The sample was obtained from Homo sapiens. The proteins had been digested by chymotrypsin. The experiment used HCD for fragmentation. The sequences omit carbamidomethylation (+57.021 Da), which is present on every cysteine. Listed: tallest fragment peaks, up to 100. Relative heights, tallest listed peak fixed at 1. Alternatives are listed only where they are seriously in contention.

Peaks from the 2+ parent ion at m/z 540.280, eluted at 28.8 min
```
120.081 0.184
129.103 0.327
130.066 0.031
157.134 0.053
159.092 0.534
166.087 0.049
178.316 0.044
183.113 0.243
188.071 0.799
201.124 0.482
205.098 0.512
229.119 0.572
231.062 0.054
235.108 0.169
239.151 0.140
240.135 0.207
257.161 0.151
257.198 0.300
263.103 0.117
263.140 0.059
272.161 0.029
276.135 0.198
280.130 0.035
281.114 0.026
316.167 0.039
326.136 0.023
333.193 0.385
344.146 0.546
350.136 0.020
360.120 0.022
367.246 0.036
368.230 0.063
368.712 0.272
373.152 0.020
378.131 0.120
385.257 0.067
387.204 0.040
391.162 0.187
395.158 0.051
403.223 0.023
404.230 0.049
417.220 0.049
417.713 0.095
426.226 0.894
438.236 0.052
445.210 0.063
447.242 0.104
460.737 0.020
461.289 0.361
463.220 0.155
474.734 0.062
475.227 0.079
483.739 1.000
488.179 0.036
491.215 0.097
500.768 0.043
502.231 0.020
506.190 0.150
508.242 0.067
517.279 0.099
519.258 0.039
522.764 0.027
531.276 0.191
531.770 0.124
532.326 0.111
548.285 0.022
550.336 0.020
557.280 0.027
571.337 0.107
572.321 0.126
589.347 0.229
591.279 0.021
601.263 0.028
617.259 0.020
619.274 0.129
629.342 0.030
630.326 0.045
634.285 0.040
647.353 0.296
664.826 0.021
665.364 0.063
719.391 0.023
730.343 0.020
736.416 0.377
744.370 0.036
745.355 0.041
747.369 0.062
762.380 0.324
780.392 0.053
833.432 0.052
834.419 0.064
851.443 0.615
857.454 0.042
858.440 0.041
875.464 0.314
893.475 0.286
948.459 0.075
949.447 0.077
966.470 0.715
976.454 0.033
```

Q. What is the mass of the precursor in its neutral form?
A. 1078.545 Da, which is the difference m/z − 1.00728 multiplied by 2.

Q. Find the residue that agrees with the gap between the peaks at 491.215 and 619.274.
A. A gap of 128.059 fits glutamine (Q), residue mass 128.059.

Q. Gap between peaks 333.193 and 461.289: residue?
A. Measured gap 128.096 versus residue mass 128.095: a match to lysine (K).

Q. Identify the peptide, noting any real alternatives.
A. LDDFQKKW
Posterior probability: 99%
Competing matches: n/a

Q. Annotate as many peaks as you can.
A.
- y1, 205.10
- y2, 333.19
- y3, 461.29
- y4, 589.35
- y5, 736.42
- y5++, 368.71
- y6, 851.44
- y6++, 426.23
- y7, 966.47
- y7++, 483.74
- b2, 229.12
- b3, 344.15
- b4, 491.22
- b5, 619.27
- b6, 747.37
- b7, 875.46
- b7++, 438.24
- y2-NH3, 316.17
- y4-H2O, 571.34
- y4-NH3, 572.32
- y5-NH3, 719.39
- y6-H2O, 833.43
- y6-NH3, 834.42
- y6-H2O++, 417.22
- y6-NH3++, 417.71
- y7-H2O, 948.46
- y7-NH3, 949.45
- y7-H2O++, 474.73
- y7-NH3++, 475.23
- b3-H2O, 326.14
- b5-H2O, 601.26
- b6-NH3, 730.34
- b7-H2O, 857.45
- b7-NH3, 858.44
- a2, 201.12
- a4, 463.22
- a5, 591.28
- precursor-H2O++, 531.28
- precursor-NH3++, 531.77
- internal-DD, 231.06
- internal-DF-CO, 235.11
- internal-QK, 257.16
- internal-KK, 257.20
- internal-DF, 263.10
- internal-FQ, 276.14
- internal-DDF, 378.13
- internal-QKK, 385.26
- internal-DFQ, 391.16
- internal-FQK, 404.23
- internal-DDFQ, 506.19
- internal-DFQK, 519.26
- internal-FQKK, 532.33
- imm(F), 120.08
- imm(W), 159.09

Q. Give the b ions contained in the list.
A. b2, b3, b4, b5, b6 and b7.

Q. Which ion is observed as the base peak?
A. You are looking at y7++ at m/z 483.739, which corresponds to the last 7 residues (DDFQKKW), charge 2+.

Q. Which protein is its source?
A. Apolipoprotein A-I (APOA1, P02647), residues 125 to 132.